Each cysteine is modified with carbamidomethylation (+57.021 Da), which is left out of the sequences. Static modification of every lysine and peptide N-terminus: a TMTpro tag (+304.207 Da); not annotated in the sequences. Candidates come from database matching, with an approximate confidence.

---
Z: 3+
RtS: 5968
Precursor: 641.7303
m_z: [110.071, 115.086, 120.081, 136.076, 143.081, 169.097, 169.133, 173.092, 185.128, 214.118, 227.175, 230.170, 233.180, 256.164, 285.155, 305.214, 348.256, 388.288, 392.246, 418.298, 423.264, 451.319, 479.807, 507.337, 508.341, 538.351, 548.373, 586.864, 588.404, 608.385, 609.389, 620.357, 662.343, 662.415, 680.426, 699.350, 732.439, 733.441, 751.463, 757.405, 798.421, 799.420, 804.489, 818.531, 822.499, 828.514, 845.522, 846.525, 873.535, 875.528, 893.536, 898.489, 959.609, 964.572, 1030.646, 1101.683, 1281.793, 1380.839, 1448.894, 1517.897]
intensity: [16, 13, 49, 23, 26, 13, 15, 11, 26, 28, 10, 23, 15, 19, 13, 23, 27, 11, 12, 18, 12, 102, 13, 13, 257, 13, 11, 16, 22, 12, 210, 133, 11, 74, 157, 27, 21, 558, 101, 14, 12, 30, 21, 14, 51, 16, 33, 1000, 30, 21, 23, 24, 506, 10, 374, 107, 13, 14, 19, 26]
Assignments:
y1: 451.32
y2: 508.34
y3: 609.39
y4: 680.43
y5: 751.46
y6: 822.50
y7: 893.54
y8: 964.57
b1: 392.25
b3: 620.36
b4: 733.44
b5: 846.53
b6: 959.61
b7: 1030.65
b8: 1101.68
y4-18: 662.42
y6-18: 804.49
y7-18: 875.53
y10-18(2+): 586.86
b5-18: 828.51
a5: 818.53
int. AA-28: 115.09
int. AA: 143.08
int. AT: 173.09
int. LA: 185.13
int. AAA: 214.12
int. LL: 227.18
int. LAA: 256.16
int. AAAA: 285.16
intact tag: 305.21
Matches:
1) SLDLLLAAAAATGK [99%]
Calculated monoisotopic mass: 1922.1698 Da | Precursor error: -0.4 ppm | Cleavages seen: 12 of 13 | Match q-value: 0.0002

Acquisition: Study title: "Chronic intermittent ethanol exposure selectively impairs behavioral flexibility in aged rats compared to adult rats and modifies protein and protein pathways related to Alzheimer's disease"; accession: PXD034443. Sampled organism(s): Rattus norvegicus. The sample: material: hippocampus; time: aged (70 weeks old at start); tmt mix: ethanol gavage and water gavage rats; fraction: 21. Proteins were cut into peptides with trypsin. Acquisition instrument: Q Exactive HF.